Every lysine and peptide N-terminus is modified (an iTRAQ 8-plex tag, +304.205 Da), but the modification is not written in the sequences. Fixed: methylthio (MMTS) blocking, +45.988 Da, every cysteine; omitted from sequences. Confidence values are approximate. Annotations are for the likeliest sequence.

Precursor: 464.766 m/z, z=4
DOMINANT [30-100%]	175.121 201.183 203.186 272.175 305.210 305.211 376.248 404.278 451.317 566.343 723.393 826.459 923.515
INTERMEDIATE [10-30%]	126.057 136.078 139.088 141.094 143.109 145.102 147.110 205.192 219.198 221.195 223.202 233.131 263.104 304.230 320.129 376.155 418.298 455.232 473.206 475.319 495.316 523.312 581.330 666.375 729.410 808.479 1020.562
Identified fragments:
451.317 y1 +K
566.343 y2 +D
729.410 y3 +Y
826.459 y4 +P
923.515 y5 +P
1020.562 y6 +P
404.278 b1 +V
666.375 b3 +FD
723.393 b4 +G
305.211 tag ion
Interpretation: VFDGIPPPYDK, 0.99
Molecular formula: C74[13C]14H134N18[15N]2O23
Matched intensity: 39%
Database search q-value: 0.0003
Neutral mass: 1855.035 Da

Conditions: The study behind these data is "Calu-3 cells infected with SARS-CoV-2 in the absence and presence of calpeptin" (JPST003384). Sample source (organism): Homo sapiens. Experimental condition: strain: Calu-3; material: cells. Proteins were digested with trypsin. Tandem mass spectra were obtained on TripleTOF 5600.